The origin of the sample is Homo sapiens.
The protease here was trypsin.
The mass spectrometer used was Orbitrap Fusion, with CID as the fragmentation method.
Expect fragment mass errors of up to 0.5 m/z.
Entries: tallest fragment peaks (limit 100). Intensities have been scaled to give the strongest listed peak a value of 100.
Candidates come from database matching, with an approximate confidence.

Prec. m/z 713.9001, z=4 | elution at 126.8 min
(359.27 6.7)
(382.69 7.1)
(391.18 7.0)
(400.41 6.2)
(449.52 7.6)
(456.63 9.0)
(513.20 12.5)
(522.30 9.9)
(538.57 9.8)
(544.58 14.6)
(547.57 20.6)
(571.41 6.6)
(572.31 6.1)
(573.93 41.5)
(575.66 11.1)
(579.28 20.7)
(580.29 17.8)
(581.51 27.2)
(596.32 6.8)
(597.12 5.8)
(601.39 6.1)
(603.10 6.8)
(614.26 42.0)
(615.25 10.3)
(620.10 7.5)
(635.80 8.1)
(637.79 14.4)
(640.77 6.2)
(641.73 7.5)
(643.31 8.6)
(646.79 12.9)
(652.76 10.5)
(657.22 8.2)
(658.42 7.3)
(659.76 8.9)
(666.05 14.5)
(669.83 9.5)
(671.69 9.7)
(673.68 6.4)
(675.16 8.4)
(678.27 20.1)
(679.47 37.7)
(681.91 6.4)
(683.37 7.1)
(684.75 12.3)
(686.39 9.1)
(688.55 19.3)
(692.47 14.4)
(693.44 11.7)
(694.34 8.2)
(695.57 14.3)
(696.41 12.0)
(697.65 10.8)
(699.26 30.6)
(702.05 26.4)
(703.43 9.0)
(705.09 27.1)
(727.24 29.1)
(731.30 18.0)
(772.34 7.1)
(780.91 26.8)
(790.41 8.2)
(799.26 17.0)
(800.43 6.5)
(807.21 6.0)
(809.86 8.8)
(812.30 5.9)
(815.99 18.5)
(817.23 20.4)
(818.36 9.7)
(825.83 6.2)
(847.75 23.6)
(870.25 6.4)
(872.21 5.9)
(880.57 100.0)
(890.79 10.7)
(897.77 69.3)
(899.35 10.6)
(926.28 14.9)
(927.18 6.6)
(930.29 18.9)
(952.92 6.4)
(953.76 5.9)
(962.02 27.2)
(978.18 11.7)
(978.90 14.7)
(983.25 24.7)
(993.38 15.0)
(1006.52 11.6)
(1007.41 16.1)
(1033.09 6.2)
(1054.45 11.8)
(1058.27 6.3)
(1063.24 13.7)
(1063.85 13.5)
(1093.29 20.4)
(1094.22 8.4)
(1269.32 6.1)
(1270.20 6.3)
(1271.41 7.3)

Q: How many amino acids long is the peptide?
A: Its length is 21 residues.

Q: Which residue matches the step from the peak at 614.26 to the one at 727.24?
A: The spacing of 112.98 matches leucine or isoleucine (L/I), whose residue mass is 113.08.

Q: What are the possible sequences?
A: (tmt)-IWNSSLQTNK(tmt)EPVGILTSNHR
Assignment confidence: 0.99

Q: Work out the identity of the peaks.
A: y4 at 513.20 | y5 at 614.26 | y6 at 727.24 | y10 at 1093.29 | y12 2+ at 790.41 | y14 2+ at 897.77 | y15 2+ at 962.02 | y16 3+ at 679.47 | b3 at 643.31 | b5 at 817.23 | b6 at 930.29 | b7 at 1058.27 | b10 2+ at 815.99 | b11 2+ at 880.57 | b15 2+ at 1063.85 | b5-H2O at 799.26 | b5-H2O 13C at 800.43 | b5 13C at 818.36 | y10 13C at 1094.22

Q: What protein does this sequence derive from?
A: Carnitine O-acetyltransferase (CRAT, P43155), residues 236 to 256.

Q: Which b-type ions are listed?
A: b3, b5, b6, b7, b10, b11 and b15.

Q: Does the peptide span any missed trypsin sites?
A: After K10; 1 in total.